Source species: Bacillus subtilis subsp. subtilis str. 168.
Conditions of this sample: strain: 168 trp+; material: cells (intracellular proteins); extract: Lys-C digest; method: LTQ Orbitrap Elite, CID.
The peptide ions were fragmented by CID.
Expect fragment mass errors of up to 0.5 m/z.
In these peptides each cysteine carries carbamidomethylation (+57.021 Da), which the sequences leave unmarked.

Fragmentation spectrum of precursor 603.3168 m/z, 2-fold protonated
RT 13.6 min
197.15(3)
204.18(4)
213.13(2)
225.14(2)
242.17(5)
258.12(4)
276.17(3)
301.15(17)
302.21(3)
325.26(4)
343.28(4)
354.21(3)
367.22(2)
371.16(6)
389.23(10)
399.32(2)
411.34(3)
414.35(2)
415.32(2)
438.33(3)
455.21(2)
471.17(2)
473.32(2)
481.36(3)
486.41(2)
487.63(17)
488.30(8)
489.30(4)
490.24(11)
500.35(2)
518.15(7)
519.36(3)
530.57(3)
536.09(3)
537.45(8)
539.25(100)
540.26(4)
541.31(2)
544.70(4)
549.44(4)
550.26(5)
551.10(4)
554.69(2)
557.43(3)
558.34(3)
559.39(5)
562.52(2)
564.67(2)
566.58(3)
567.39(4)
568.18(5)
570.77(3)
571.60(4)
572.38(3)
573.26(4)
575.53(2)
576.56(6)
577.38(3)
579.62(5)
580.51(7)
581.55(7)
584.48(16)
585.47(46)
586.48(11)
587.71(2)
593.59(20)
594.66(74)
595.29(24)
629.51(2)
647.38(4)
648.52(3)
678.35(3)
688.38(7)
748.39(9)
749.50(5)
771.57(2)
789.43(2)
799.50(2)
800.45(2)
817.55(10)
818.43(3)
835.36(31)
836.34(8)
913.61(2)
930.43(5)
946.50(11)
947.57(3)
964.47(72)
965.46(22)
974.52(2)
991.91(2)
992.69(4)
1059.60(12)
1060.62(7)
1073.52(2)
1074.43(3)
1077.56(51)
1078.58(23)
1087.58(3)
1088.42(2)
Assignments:
ion	m/z
y2	276.17
y3	389.23
y5	647.38
y6	748.39
y7	835.36
y8	964.47
y9	1077.56
y9²⁺	539.25
b2	242.17
b5	559.39
b6	688.38
b7	817.55
b8	930.43
b9	1059.60
y2-H2O	258.12
y4-H2O	500.35
y8-H2O	946.50
b2-NH3	225.14
b3-NH3	354.21
b7-NH3	800.45
a3	343.28
a7	789.43
precursor-H2O²⁺	594.66
precursor-NH3²⁺	595.29
y6 13C	749.50
y7 13C	836.34
y8-H2O 13C	947.57
y8 13C	965.46
y9 13C	1078.58
Candidates:
#1 KIESTQ[+0.9840]ELEK, probability 0.99
PTMs: deamidation on Q6
Formula: C51H88N12O21
Calculated monoisotopic mass: 1204.6187 Da
Intensity explained: 59%
Backbone bonds with an ion: 9 of 9
From protein: Thioredoxin-like protein YtpP (ytpP, O34357)